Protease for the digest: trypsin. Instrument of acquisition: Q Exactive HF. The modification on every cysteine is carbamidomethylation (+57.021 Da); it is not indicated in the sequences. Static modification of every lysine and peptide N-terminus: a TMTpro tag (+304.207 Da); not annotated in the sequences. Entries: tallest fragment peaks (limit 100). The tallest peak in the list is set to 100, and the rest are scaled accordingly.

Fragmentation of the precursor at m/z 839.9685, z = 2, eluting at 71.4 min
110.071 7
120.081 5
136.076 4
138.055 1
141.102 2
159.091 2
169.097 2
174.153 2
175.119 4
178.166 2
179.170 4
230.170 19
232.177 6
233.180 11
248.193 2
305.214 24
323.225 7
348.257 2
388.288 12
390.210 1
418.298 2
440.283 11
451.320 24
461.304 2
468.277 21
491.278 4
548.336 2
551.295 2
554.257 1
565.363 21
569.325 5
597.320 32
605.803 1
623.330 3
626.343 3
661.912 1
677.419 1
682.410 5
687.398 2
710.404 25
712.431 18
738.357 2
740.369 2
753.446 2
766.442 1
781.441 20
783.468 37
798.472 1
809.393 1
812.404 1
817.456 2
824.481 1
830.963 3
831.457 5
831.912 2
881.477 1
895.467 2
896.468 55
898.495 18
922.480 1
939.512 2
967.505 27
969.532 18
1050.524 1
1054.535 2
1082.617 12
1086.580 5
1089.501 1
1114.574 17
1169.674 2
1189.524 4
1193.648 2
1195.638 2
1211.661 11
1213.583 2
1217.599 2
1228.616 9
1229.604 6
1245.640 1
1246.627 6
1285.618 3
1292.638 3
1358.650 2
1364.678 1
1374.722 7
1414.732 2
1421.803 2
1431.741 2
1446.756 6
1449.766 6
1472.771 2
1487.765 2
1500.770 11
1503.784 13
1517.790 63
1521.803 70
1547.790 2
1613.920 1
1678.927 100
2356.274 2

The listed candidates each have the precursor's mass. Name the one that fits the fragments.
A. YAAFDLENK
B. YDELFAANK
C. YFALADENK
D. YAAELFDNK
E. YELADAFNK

YELADAFNK, option E. Compare the matched b and y ions: 6 for A, 6 for B, 6 for C, 6 for D and 16 for E.

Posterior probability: 99%
Fragment ions: precursor 1678.93 | b5 896.47 | y4 783.47 | b2 597.32 | b6 967.51 | b3 710.40 | y1 451.32 | cleaved tag 305.21 | y2 565.36 | b1 468.28 | b4 781.44 | y3 712.43 | y6 969.53 | y5 898.50 | b7 1114.57 | y7 1082.62 | a1 440.28 | y8 1211.66 | b8 1228.62 | a3 682.41 | a2 569.33 | imm F 120.08 | a7 1086.58 | precursor-NH3++ 831.46 | imm Y 136.08 | precursor-H2O++ 830.96 | a6 939.51 | y2-NH3 548.34 | a4 753.45 | y8-H2O 1193.65 | y5-NH3 881.48 | y4-NH3 766.44